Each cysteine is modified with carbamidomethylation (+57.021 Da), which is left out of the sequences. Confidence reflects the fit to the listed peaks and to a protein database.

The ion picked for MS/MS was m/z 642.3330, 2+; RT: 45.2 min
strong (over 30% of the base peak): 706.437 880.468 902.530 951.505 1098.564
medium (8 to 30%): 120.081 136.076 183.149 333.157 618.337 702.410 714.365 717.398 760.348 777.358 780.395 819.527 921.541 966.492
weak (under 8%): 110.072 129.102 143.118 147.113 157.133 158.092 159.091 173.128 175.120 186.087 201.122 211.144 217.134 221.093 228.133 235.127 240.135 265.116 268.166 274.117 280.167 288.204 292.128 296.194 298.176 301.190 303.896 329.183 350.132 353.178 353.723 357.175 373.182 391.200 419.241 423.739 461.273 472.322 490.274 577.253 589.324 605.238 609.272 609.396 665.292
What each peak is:
175.120: y(1)
490.274: y(4)
618.337: y(5)
717.398: y(6)
880.468: y(7)
951.505: y(8)
1098.564: y(9)
186.087: b(2)
333.157: b(3)
777.358: b(7)-NH3
158.092: a(2)
228.133: internal VQ
120.081: F immonium
136.076: Y immonium
Match: NAFAYVQMLAR
Posterior probability: 0.99
Elemental formula: C58H90N16O15S
Explained intensity: 45%
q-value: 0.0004
From protein: Nrap protein domain-containing protein (PPAR00522_LOCUS18406, A0A7S0YT24)
Residues whose order the peaks leave open: N1-A2, M8-A10

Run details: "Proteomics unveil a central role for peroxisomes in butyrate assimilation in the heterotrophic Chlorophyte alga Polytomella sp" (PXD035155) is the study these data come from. The analysed material came from Polytomella sp. SAG 198.80. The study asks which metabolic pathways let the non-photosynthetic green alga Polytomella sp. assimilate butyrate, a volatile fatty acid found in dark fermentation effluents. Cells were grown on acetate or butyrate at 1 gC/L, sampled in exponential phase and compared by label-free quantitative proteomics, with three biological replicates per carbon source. Sample details: strain: SAG 198.80; material: cells; medium: HBP medium with butyrate (1 gC/L); time: exponential growth phase. Peptides were produced with trypsin as the protease. Acquisition was done on Q Exactive HF.